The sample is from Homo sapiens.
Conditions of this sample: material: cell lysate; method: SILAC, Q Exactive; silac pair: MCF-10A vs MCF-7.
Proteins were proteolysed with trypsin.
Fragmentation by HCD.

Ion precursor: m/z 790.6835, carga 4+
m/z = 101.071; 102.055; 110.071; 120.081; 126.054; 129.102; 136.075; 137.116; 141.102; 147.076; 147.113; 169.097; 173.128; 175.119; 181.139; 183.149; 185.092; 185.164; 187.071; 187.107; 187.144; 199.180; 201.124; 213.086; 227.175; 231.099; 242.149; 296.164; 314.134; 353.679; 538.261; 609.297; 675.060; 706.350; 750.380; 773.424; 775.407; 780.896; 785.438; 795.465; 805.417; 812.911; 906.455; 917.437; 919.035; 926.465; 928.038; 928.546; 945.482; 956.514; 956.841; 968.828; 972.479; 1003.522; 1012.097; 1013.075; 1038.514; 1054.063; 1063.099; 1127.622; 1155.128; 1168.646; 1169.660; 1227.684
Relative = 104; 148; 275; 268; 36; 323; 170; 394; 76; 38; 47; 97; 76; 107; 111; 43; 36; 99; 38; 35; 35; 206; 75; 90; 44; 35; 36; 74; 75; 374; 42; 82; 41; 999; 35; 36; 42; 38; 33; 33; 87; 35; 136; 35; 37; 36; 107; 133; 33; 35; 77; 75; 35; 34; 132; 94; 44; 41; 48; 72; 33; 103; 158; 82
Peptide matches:
1. LIGKKVN(+0.98)VTVDYIRPASPATETVPAFSER | 0.80
2. LIGKKVNVTVDYIRPASPATETVPAFSER at M+1 | 0.10
Observed mass: 3158.705 Da
Fragment ions (top candidate): y1+ = 175.119; y4+ = 538.261; y5+ = 609.297; y6+ = 706.350; y6++ = 353.679; y7+ = 805.417; b2+ = 227.175; b20++ = 1063.099; b21++ = 1127.622; b23++ = 1227.684; a2+ = 199.180; int(PA-CO) = 141.102; int(PA) = 169.097; int(VT-CO) = 173.128; int(SP) = 185.092; int(VT) = 201.124; int(TE-H2O) = 213.086; int(TE) = 231.099; imm. E = 102.055; imm. F = 120.081; imm. Y = 136.075